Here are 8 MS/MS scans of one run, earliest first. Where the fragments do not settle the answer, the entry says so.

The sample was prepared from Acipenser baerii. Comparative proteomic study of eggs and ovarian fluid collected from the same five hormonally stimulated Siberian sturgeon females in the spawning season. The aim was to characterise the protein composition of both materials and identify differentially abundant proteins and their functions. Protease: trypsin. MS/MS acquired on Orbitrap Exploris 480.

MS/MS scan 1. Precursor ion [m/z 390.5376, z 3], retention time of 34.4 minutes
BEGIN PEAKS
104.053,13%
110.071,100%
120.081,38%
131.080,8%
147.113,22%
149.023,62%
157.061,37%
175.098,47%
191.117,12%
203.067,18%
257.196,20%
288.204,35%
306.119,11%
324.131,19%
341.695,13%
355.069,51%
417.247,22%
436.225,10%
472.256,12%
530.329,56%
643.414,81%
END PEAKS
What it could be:
1. SDGEHLLELR as its M+1 isotope	0.99
Bond coverage: 5 of 9
Source protein: Zona pellucida sperm-binding protein 4-like (ZP4, A0AAD8CFI5)
Peak assignments: Imm-H at 110.071; b2 at 203.067; y2 at 288.204; int(GEH-H2O) at 306.119; int(GEH) at 324.131; y3 at 417.247; y4 at 530.329; y5 at 643.414

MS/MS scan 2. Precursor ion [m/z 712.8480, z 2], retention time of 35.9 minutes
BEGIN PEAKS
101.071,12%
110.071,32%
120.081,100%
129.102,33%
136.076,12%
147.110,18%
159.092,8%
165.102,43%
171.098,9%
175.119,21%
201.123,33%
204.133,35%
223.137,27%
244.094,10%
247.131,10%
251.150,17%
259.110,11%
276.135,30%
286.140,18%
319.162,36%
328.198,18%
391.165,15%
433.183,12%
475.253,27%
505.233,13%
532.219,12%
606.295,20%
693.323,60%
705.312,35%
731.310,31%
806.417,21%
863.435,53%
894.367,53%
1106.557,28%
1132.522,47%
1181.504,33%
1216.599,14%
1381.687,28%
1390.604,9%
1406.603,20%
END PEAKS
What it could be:
1. FQDKDIAMGVDGK as its M+1 isotope	0.99
Bond coverage: 7 of 12
Source protein: ZP-domain containing protein Ig-like domain-containing protein (AOXY_G4408, A0AAD8LT28)
Peak assignments: Imm-Q at 101.071; Imm-F at 120.081; y1-H2O at 129.102; y1 at 147.110; y2 at 204.133; b2-NH3 at 259.110; b2 at 276.135; y3 at 319.162; b3 at 391.165; y5 at 475.253; y6 at 606.295

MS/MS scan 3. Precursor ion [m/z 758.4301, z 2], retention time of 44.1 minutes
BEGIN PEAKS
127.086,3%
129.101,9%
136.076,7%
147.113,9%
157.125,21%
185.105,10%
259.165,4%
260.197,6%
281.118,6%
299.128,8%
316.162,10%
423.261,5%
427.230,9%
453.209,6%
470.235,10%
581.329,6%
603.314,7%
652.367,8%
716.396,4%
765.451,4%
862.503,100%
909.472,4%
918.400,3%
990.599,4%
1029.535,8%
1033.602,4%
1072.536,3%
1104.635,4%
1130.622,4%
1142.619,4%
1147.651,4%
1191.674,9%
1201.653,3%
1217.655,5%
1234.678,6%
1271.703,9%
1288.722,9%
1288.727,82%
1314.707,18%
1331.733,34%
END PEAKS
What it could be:
1. AIPSNK[Carbamyl]PLASAYIK	0.90
Bond coverage: 11 of 13
Peak assignments: y1-H2O at 129.101; Imm-Y at 136.076; y1 at 147.113; y2 at 260.197; y3 at 423.261; int(PSNK[Carbamyl]) at 470.235; y5 at 581.329; int(PLASAY) at 603.314; y6 at 652.367; y7 at 765.451; y8 at 862.503; y9 at 1033.602; y10-NH3 at 1130.622; y10 at 1147.651; y11-NH3 at 1217.655; y11 at 1234.678; y12-NH3 at 1314.707; y12 at 1331.733

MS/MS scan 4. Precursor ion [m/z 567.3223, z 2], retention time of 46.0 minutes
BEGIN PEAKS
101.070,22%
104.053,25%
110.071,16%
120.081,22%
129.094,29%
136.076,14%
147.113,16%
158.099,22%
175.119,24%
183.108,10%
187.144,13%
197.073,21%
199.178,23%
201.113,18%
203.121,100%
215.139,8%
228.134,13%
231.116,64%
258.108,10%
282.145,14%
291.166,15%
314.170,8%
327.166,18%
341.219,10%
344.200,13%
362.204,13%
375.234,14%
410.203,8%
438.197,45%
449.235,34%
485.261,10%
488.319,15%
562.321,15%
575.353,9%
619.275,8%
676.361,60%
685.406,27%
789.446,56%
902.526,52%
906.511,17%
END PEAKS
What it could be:
1. MVIINISASGK as its M+1 isotope	0.99
Bond coverage: 8 of 10
Peak assignments: Imm-M at 104.053; y1 at 147.113; a2 at 203.121; int(IN) at 228.134; b2 at 231.116; y3 at 291.166; int(IIN) at 341.219; b3 at 344.200; y4 at 362.204; y5 at 449.235; y6 at 562.321; y7 at 676.361; y8 at 789.446; y9 at 902.526

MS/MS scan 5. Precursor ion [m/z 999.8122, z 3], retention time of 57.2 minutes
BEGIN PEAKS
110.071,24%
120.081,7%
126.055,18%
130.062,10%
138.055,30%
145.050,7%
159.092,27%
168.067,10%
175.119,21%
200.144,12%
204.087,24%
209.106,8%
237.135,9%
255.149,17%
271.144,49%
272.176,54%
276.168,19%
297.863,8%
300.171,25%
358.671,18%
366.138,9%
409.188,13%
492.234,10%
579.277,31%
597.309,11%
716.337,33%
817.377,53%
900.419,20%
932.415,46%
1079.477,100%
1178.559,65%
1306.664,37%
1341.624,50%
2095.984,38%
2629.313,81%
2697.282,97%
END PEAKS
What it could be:
1. WLSQETGVHVVAGAGYYVFDTHSSETR as its M+1 isotope	0.90
Bond coverage: 12 of 26
Peak assignments: Imm-H at 110.071; Imm-F at 120.081; Imm-W at 159.092; y1 at 175.119; int(VH) at 237.135; a2 at 272.176; y2 at 276.168; b2 at 300.171; y6^2 at 358.671; y7^2 at 409.188; y4 at 492.234; y5 at 579.277; y6 at 716.337; y7 at 817.377; y8 at 932.415; y9 at 1079.477; y10 at 1178.559; y11 at 1341.624; y19 at 2095.984; y25 at 2697.282

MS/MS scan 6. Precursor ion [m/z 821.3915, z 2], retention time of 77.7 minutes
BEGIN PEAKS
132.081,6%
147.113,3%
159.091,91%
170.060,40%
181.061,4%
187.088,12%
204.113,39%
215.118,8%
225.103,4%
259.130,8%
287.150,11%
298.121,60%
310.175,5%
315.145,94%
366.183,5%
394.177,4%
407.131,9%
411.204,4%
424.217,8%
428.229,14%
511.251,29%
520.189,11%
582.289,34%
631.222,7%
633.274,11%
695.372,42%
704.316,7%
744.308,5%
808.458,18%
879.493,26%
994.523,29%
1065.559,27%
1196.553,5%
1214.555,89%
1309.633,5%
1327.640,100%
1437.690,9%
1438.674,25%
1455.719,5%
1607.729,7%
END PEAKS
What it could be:
1. WQIC[Methylthio]ADAILASNYK	0.75
2. none of these	0.25
Peak assignments: y1 at 147.113; Imm-W at 159.091; a2 at 287.150; b2-NH3 at 298.121; y2 at 310.175; b2 at 315.145; b3-NH3 at 411.204; y3 at 424.217; b3 at 428.229; y4 at 511.251; y5 at 582.289; y6 at 695.372; y7 at 808.458; y8 at 879.493; y9 at 994.523; y10 at 1065.559; y11-H2O at 1196.553; y11 at 1214.555; y12-H2O at 1309.633; y12 at 1327.640; y13-H2O at 1437.690; y13-NH3 at 1438.674

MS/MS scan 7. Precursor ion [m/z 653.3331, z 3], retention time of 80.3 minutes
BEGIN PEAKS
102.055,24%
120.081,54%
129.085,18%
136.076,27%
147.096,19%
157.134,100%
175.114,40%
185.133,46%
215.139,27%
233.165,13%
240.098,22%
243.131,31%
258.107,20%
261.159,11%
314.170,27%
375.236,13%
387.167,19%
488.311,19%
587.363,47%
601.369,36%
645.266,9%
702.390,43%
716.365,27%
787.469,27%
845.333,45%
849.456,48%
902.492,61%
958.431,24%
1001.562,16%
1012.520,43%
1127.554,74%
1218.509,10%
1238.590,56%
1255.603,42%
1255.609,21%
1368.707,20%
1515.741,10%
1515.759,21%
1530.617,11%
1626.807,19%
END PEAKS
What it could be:
1. ALEQFLQDYFDGNLKR as its M+1 isotope	0.99
Bond coverage: 9 of 15
Peak assignments: Imm-E at 102.055; Imm-F at 120.081; Imm-Y at 136.076; a2 at 157.134; int(FL-CO) at 233.165; int(EQ-H2O) at 240.098; int(EQ) at 258.107; int(FL) at 261.159; b3 at 314.170; y5 at 587.363; b6 at 702.390; y7 at 849.456; y8 at 1012.520; y9 at 1127.554; b10-NH3 at 1238.590; b10 at 1255.603; y10 at 1255.609; y11 at 1368.707; y12 at 1515.759; y13-NH3 at 1626.807

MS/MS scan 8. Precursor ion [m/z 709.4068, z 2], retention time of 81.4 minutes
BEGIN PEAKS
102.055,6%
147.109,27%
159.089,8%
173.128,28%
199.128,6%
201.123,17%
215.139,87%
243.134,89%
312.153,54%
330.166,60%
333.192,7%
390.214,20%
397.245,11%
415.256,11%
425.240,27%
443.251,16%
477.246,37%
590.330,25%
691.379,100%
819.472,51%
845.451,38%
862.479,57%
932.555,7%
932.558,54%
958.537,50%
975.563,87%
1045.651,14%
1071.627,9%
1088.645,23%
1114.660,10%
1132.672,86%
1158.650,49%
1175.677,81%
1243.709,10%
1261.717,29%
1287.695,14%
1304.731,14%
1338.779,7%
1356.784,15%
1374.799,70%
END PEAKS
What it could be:
1. IESILK[Carbamyl]TLSGWK	0.90
Bond coverage: 10 of 11
Peak assignments: Imm-E at 102.055; Imm-W at 159.089; int(SI-CO) at 173.128; int(SI) at 201.123; a2 at 215.139; b2 at 243.134; b3-H2O at 312.153; b3 at 330.166; y2 at 333.192; y3 at 390.214; a4 at 415.256; b4-H2O at 425.240; b4 at 443.251; y4 at 477.246; y5 at 590.330; y6 at 691.379; y7-NH3 at 845.451; y7 at 862.479; y8-NH3 at 958.537; y8 at 975.563; y9-NH3 at 1071.627; y9 at 1088.645; y10-NH3 at 1158.650; y10 at 1175.677; y11-NH3 at 1287.695; y11 at 1304.731